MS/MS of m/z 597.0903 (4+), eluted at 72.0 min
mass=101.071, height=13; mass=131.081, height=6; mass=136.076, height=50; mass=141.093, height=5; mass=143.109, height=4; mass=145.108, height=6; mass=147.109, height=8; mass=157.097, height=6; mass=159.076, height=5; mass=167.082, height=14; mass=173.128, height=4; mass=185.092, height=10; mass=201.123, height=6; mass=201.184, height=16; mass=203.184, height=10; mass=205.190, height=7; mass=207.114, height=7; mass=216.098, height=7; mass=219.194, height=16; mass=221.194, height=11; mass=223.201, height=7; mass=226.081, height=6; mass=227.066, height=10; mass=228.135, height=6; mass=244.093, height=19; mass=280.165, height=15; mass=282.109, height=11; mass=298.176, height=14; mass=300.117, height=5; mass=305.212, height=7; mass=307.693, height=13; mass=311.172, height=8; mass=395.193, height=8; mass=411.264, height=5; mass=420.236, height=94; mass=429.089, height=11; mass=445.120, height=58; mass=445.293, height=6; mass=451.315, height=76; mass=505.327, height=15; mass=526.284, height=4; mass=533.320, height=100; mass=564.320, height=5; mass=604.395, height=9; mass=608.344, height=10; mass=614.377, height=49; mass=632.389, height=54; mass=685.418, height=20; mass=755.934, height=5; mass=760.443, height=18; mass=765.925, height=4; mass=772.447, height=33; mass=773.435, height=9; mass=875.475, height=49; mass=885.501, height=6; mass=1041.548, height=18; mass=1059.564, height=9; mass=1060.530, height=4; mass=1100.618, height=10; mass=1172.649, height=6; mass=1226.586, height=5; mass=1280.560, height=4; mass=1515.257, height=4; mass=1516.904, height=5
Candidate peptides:
* (itraq8)-DLVQDPSLLGGTISAYK(itraq8) [0.99]
Modified residues: an iTRAQ 8-plex tag on the N-terminus and an iTRAQ 8-plex tag on K17
Elemental formula: C93[13C]14H177N25[15N]2O33
Bond coverage: 12 of 16
Source protein: Gephyrin (Gphn, Q03555)
Location: 41-57
Neutral mass: 2384.332 Da
Stretches of unproven order: P6-S7, G10-I13
Peaks accounted for:
* 533.32 = b2
* 420.24 = b1
* 451.32 = y1
* 632.39 = b3
* 136.08 = imm Y
* 875.48 = b5
* 614.38 = y2
* 772.45 = y4
* 685.42 = y3
* 244.09 = internal QD
* 760.44 = b4
* 1041.55 = b7-H2O
* 505.33 = a2
* 280.17 = internal PSL-H2O
* 167.08 = internal PS-H2O
* 298.18 = internal PSL
* 307.69 = y2++
* 101.07 = imm Q
* 282.11 = internal DPS-H2O
* 185.09 = internal PS
* 1100.62 = y8
* 604.40 = a3
* 1059.56 = b7
* 216.10 = internal GGT
* 305.21 = cleaved tag
* 131.08 = internal GT-CO
* 157.10 = internal PS-CO
* 201.12 = internal SL
* 1172.65 = b8
* 228.14 = internal VQ
* 300.12 = internal DPS
* 159.08 = internal GT
* 411.26 = internal PSLL
* 755.93 = y12++
* 173.13 = internal SL-CO

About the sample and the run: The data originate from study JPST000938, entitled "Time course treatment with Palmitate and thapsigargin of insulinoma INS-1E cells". The sample comes from Rattus rattus. Sample conditions: material: INS-1E insulinoma cells; strain: INS-1E. The digest was prepared with trypsin. MS/MS on LTQ Orbitrap Velos, fragmentation by HCD.